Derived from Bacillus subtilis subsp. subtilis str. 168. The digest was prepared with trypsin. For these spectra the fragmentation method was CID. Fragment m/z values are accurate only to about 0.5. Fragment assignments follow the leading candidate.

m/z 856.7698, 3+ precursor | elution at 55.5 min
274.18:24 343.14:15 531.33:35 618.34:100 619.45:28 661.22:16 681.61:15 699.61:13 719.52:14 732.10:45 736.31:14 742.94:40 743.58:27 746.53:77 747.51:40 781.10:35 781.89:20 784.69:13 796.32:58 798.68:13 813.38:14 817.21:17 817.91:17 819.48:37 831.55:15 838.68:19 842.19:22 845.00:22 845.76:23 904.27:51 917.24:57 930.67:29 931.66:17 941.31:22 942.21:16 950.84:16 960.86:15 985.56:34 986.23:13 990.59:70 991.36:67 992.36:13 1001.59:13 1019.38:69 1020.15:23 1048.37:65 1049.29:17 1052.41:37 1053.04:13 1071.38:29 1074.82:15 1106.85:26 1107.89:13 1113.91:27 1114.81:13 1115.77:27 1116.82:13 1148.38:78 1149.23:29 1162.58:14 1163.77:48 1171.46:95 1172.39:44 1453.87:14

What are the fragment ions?
618.34 y6
1171.46 y21²⁺
1148.38 b21²⁺
746.53 y7
990.59 y18²⁺
1019.38 b18²⁺
1048.37 y19²⁺ or b19²⁺
796.32 y15²⁺
917.24 y17²⁺
732.10 y14²⁺
747.51 y7 iso1
742.94 y20³⁺
819.48 y22³⁺
781.10 y21³⁺
531.33 y5
930.67 y9
619.45 y6 iso1
1113.91 y20²⁺
1115.77 y11
274.18 y2
931.66 y9 iso1
1074.82 b20-H2O²⁺
343.14 b3
831.55 b7-H2O
681.61 y13²⁺
1453.87 b12
736.31 b6
784.69 b13²⁺
1001.59 y10
1116.82 y11 iso1

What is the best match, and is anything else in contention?
LNDMDFIEKTFVNAALKSGAEVR (confidence 99%)

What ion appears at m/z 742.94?
m/z 742.94, ion y20³⁺, the last 20 residues (MDFIEKTFVNAALKSGAEVR), charge 3+.

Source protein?
S-adenosylmethionine decarboxylase proenzyme (speH, O34426), residues 20 to 42.

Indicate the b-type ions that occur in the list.
b3, b6, b12, b13, b18 and b21.

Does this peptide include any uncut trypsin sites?
Yes: after K9 and K17 (2 in all).